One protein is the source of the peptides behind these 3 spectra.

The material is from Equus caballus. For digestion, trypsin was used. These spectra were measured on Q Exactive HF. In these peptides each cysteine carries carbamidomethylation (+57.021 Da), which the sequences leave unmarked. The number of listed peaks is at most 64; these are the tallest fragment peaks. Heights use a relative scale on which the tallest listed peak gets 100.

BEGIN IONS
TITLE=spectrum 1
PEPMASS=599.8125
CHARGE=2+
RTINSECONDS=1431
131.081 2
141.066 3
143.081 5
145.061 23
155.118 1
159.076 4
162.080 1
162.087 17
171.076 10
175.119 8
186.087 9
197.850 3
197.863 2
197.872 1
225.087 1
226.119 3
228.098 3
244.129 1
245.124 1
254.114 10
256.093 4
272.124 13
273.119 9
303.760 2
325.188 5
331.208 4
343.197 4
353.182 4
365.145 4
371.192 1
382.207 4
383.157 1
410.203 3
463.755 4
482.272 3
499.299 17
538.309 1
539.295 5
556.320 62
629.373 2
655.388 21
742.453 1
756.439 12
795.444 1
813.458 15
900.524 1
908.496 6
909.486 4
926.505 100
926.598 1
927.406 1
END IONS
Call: SGQP[Oxidation]GTVGPAGVR (confidence 90%)
Peak identities:
mz,ion
131.081,int(GT-CO)
141.066,int(GT-H2O)
143.081,int(P[Oxidation]G-CO)
145.061,b2
159.076,int(GT)
171.076,int(P[Oxidation]G)
175.119,y1
186.087,int(GQ)
226.119,int(GPA)
245.124,a3
254.114,int(P[Oxidation]GT-H2O)
256.093,b3-NH3
272.124,int(P[Oxidation]GT)
273.119,b3
325.188,int(VGPA)
331.208,y3
371.192,int(P[Oxidation]GTV)
463.755,y10²⁺
482.272,y5-NH3
499.299,y5
539.295,y6-NH3
556.320,y6
655.388,y7
756.439,y8
795.444,y9-H2O
813.458,y9
908.496,y10-H2O
909.486,y10-NH3
926.505,y10

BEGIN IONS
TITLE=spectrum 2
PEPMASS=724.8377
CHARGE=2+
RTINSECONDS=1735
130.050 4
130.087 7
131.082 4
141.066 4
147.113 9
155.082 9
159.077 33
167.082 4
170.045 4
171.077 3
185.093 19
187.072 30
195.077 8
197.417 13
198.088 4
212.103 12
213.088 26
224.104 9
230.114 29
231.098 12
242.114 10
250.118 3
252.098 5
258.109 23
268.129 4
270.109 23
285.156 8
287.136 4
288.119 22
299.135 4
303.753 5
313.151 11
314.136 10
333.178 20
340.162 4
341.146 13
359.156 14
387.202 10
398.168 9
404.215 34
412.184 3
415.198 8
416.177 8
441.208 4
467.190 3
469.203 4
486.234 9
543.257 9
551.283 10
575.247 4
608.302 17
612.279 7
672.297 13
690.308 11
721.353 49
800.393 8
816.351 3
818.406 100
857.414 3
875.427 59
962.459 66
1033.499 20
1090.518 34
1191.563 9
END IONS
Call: AGETGASGPP[Oxidation]GFAGEK (confidence 90%)
Peak identities:
mz,ion
130.087,y1-NH3
131.082,int(TG-CO)
141.066,int(TG-H2O)
147.113,y1
155.082,int(GP)
159.077,int(TG)
171.077,int(P[Oxidation]G)
187.072,int(GE)
213.088,int(ET-H2O)
224.104,int(SGP-H2O)
230.114,a3
231.098,int(ET)
242.114,int(SGP)
258.109,b3
268.129,int(GPP[Oxidation])
270.109,int(GET-H2O)
288.119,int(GET)
313.151,int(ASGP)
333.178,y3
341.146,b4-H2O
359.156,b4
398.168,b5-H2O
404.215,y4
415.198,int(PP[Oxidation]GF)
416.177,b5
469.203,b6-H2O
486.234,int(PP[Oxidation]GFA)
543.257,int(PP[Oxidation]GFAG)
551.283,y5
575.247,int(P[Oxidation]GFAGE)
608.302,y6
721.353,y7
800.393,y8-H2O
818.406,y8
857.414,y9-H2O
875.427,y9
962.459,y10
1033.499,y11
1090.518,y12
1191.563,y13

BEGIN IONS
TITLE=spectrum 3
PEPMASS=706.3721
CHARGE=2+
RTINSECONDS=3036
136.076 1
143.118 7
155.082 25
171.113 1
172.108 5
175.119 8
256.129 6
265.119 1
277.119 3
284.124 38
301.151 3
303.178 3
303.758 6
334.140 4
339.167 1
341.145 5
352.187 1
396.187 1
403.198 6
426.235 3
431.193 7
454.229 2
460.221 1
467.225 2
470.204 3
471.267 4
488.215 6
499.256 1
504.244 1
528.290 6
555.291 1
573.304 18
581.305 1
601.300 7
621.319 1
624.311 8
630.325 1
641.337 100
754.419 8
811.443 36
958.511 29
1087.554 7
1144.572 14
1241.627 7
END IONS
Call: GLPGEFGLP[Oxidation]GPAGAR (confidence 90%)
Peak identities:
mz,ion
143.118,a2
155.082,int(PG)
171.113,b2
175.119,y1
277.119,int(EF)
284.124,int(PGE)
303.178,y3
334.140,int(GEF)
339.167,int(P[Oxidation]GPA)
396.187,int(P[Oxidation]GPAG)
426.235,a5
431.193,int(PGEF)
454.229,b5
467.225,int(P[Oxidation]GPAGA)
471.267,y5
488.215,int(PGEFG)
528.290,y6
573.304,a6
601.300,b6
621.319,y13²⁺
624.311,y7-NH3
641.337,y7
754.419,y8
811.443,y9
958.511,y10
1087.554,y11
1144.572,y12
1241.627,y13

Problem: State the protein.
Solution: Collagen type I alpha 2 chain (COL1A2, F6RTI8).

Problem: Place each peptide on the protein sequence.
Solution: GLPGEFGLPGPAGAR (572-586), AGETGASGPPGFAGEK (829-844), SGQPGTVGPAGVR (1066-1078).

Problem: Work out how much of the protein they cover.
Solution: Coverage by residue: 44 of 1364 (3%).